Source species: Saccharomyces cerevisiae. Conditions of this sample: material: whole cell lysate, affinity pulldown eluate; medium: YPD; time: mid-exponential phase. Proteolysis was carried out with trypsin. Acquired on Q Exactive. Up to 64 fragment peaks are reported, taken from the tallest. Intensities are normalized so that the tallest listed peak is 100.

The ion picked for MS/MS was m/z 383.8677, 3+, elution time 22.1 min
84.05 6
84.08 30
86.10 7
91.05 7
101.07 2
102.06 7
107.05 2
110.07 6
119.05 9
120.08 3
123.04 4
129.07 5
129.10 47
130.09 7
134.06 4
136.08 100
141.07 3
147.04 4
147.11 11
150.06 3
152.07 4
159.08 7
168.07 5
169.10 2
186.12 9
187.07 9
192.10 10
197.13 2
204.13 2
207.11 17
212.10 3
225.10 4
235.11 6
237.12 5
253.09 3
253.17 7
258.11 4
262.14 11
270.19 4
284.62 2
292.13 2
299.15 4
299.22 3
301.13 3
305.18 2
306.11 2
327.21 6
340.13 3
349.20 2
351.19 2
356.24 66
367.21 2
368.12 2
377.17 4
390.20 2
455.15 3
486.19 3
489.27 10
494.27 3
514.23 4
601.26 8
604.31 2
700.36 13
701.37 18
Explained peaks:
mz,ion
147.11,y1 +K
204.13,y2 +G
305.18,y3 +T
489.27,y5 +PS
700.36,y7 +PN
129.10,y1-H2O
130.09,y1-NH3
186.12,y2-H2O
237.12,a2
84.08,imm(K-NH3)
136.08,imm(Y)
Putative peptide: YTGKPNPSTGK [0.99]
Modified residues: none; Precursor mass error: -1.1 ppm; Bond coverage: 5 of 10; Observed mass: 1148.581 Da; Residues whose order the peaks leave open: Y1-K4, P5-N6, P7-S8